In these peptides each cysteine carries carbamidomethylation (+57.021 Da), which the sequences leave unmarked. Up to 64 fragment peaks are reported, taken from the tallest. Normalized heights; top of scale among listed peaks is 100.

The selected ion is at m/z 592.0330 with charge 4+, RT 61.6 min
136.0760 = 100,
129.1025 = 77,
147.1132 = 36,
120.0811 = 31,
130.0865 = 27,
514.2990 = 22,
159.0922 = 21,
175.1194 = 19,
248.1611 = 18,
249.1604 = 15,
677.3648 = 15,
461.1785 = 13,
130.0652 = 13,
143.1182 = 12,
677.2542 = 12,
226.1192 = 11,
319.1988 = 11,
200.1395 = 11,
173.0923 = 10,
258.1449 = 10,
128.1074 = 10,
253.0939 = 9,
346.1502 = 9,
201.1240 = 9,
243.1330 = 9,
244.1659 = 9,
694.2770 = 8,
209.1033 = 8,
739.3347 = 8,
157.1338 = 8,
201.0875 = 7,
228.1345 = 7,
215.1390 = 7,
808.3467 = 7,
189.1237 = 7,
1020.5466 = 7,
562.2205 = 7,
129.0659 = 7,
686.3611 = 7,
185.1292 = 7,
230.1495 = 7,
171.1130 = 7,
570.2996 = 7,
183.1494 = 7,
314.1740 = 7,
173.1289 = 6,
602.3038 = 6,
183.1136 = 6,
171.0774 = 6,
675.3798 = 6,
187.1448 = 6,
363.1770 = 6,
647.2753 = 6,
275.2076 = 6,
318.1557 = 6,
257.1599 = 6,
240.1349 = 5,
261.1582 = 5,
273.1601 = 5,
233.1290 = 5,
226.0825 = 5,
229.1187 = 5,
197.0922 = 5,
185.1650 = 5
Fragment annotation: y1 (147.1132); y2 (248.1611); y3 (319.1988); y6 (675.3798); y9 (1020.5466); b2 (226.1192); b3 (363.1770); b6 (694.2770); y1-H2O (129.1025); y1-NH3 (130.0865); y2-H2O (230.1495); y10-H2O^2+ (570.2996); b3-NH3 (346.1502); b4-NH3 (461.1785); b5-NH3 (562.2205); b6-NH3 (677.2542)
Candidate peptides:
1) [+26.0157]-QAHDTDENLSAHTMLENLATK (prob. 35%)

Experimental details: The sample was prepared from Treponema denticola ATCC 35405. The protease used was trypsin. Which instrument and fragmentation? Q Exactive and HCD.